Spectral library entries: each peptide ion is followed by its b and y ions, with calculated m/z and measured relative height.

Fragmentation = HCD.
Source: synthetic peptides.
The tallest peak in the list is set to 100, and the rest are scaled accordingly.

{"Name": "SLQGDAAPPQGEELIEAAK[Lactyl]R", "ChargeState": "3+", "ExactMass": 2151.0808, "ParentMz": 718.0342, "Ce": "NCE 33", "m_z": [175.119,201.123,329.182,375.235,446.272,501.230,517.309,572.267,643.305,646.352,706.873,740.357,755.399,759.436,872.520,1001.563,1022.490,1187.627,1315.685,1412.738,1509.791], "ab": [39.2,24.4,11.1,16.0,22.6,4.4,50.9,4.5,23.9,100.0,14.5,6.7,98.4,66.2,27.4,18.3,6.7,27.8,5.8,10.2,5.4], "assignment": ["y(1)","b(2)","b(3)","y(2)","y(3)","b(5)","y(4)","b(6)","b(7)","y(5)","y(12)(2+)","b(8)","y(13)(2+)","y(6)","y(7)","y(8)","b(11)","y(10)","y(11)","y(12)","y(13)"]}

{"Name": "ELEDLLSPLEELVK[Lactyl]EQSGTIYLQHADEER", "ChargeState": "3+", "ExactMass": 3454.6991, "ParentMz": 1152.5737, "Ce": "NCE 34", "m_z": [175.119,243.134,372.177,433.204,487.203,600.288,756.327,884.386,997.470,1010.540,1160.533,1328.659,1431.686,1518.718,1646.777,1975.936], "ab": [80.9,70.0,35.8,48.8,45.7,42.0,100.0,46.4,44.5,38.8,63.1,54.2,42.1,51.6,57.2,41.7], "assignment": ["y(1)","b(2)","b(3)","y(3)","b(4)","b(5)","y(6)","y(7)","y(8)","b(9)","y(9)","y(22)(2+)","y(12)","y(13)","y(14)","y(16)"]}

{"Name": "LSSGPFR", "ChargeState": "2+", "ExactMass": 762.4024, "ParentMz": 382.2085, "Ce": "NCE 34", "m_z": [175.119,201.123,238.634,322.187,419.240,476.262,563.294,650.326], "ab": [45.0,11.5,0.8,6.1,15.5,28.2,83.2,100.0], "assignment": ["y(1)","b(2)","y(4)(2+)","y(2)","y(3)","y(4)","y(5)","y(6)"]}